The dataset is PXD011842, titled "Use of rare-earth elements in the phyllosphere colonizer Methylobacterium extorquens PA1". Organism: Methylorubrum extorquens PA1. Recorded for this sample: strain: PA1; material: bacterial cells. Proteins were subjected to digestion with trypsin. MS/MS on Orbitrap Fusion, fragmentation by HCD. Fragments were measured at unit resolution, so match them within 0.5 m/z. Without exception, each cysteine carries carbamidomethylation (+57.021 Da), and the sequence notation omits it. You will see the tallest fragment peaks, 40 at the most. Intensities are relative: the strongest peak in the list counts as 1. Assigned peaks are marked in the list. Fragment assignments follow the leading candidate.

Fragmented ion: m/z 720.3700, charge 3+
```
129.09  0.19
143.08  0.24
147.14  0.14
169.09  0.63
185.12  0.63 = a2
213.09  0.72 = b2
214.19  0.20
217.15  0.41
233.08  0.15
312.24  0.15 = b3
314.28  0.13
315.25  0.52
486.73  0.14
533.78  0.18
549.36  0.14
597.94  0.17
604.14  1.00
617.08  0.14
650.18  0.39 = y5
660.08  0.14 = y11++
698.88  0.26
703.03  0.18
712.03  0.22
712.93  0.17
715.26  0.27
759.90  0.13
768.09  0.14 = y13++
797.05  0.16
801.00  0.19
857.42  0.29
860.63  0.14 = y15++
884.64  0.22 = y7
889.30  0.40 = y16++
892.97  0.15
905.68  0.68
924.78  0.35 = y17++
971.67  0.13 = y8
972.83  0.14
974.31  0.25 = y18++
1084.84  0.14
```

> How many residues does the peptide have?
20 residues in total.

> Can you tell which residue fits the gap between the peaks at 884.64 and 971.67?
The interval measures 87.03 and matches serine (S), residue mass 87.03.

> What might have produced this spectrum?
  VIVAGGQESM(ox)SLSPHAQYLR (very high, 99%)

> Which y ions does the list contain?
y5, y7, y8, y11, y13, y15, y16, y17 and y18.

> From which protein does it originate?
Beta-ketothiolase (KEC54_19050, A0AAX3WAP5), residues 112 to 131; number of other genes with the same peptide: 1.

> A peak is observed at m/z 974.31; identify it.
m/z 974.31 = y18++; the last 18 residues (VAGGQESMSLSPHAQYLR), charge 2+.

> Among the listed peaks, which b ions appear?
b2 and b3.